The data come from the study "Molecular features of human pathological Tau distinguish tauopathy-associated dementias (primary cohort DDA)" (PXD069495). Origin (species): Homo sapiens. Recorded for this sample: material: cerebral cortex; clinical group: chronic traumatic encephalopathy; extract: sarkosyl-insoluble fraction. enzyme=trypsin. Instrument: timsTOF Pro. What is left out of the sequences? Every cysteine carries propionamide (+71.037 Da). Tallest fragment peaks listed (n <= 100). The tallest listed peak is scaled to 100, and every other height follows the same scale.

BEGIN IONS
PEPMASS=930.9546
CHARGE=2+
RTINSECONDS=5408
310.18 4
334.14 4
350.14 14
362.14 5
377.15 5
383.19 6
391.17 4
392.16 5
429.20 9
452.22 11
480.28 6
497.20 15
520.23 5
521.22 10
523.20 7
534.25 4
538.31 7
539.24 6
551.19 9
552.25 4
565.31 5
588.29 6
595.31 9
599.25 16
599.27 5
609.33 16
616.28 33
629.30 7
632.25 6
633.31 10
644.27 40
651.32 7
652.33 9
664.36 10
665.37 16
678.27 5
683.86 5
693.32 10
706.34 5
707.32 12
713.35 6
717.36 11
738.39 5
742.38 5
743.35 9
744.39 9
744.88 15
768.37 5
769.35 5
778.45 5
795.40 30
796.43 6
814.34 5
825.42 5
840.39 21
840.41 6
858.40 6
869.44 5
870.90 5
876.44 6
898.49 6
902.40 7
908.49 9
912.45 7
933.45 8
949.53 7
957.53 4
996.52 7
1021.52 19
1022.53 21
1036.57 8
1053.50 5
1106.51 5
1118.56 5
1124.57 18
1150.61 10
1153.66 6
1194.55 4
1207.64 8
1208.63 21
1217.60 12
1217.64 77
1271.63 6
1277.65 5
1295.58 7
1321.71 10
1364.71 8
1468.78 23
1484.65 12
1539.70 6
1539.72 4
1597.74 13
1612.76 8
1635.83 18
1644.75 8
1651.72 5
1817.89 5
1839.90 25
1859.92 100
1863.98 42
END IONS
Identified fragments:
b3+: 350.14
b4+: 497.20
y5+: 595.31
a5+: 616.28
b5+: 644.27
b7+: 840.39
y9-CH4SO+: 957.53
y9+: 1021.52
y9+ isotope: 1022.53
y11+: 1217.64
y12+: 1364.71
Possible peptides:
#1 YGEFFPVPESILTSM[+15.9949]K, probability 0.90
Molecular formula: C87H129N17O26S
Theoretical neutral mass: 1859.9015 Da
Protein match: Tryptophan--tRNA ligase, mitochondrial (WARS2, Q9UGM6)
Position in protein: 200-215
Species: Homo sapiens